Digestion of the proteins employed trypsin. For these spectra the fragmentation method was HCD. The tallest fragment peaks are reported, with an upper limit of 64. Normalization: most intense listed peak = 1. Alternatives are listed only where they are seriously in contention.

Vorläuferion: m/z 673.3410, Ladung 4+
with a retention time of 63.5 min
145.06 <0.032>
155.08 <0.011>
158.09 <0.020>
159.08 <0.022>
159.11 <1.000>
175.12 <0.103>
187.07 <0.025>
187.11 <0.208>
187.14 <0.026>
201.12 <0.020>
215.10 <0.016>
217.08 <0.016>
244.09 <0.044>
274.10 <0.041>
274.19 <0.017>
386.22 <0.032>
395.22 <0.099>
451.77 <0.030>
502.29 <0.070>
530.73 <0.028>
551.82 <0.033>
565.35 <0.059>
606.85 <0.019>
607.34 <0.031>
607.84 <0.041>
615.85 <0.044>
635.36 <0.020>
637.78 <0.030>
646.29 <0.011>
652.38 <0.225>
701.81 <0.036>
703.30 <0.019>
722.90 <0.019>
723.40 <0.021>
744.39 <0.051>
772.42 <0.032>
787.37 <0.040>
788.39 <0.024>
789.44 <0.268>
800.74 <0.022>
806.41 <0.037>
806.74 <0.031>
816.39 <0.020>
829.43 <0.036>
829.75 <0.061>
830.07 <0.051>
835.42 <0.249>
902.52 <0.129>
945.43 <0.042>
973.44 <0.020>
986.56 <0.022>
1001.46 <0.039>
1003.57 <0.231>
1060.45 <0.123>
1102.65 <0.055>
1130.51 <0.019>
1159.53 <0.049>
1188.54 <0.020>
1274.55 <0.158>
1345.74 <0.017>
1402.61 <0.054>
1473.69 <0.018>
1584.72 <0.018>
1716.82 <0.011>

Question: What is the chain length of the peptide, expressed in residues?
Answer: Peptide length = 24 residues.

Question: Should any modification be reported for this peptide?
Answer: No modifications to list.

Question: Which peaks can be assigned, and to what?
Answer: 175.12 y1+ +R | 274.19 y2+ +V | 565.35 y4+ +YK | 652.38 y5+ +S | 789.44 y6+ +H | 395.22 y6++ | 902.52 y7+ +L | 451.77 y7++ | 1003.57 y8+ +T | 502.29 y8++ | 1102.65 y9+ +V | 551.82 y9++ | 615.85 y10++ +Q | 722.90 y12++ +VD | 744.39 y19+++ | 806.41 y21+++ +GE | 835.42 y22+++ +S | 187.11 b2+ +SV | 158.09 y1-NH3+ | 635.36 y5-NH3+ | 772.42 y6-NH3+ | 386.22 y6-H2O++ | 606.85 y10-H2O++ | 607.34 y10-NH3++ | 159.11 a2+ | 145.06 SG internal | 159.08 GE-CO internal | 187.07 GE internal | 201.12 VT internal | 215.10 DV internal | 217.08 ES internal | 244.09 DQ internal | 274.10 SGE internal | 607.84 y10-NH3++ M+1 | 723.40 y12++ M+1

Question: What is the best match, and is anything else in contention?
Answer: SVSGESGERLEDVDQVTLHSYKVR
Estimated confidence: 0.99

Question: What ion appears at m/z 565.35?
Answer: The peak at m/z 565.35 is assigned to y4+, which represents the last 4 residues (YKVR), charge 1+.

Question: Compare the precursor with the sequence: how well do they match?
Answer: The calculated m/z is 673.3400, so the error is +1.5 ppm.

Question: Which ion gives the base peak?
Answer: The signal at m/z 159.11 is annotated a2+: the first 2 residues (SV), charge 1+, minus CO.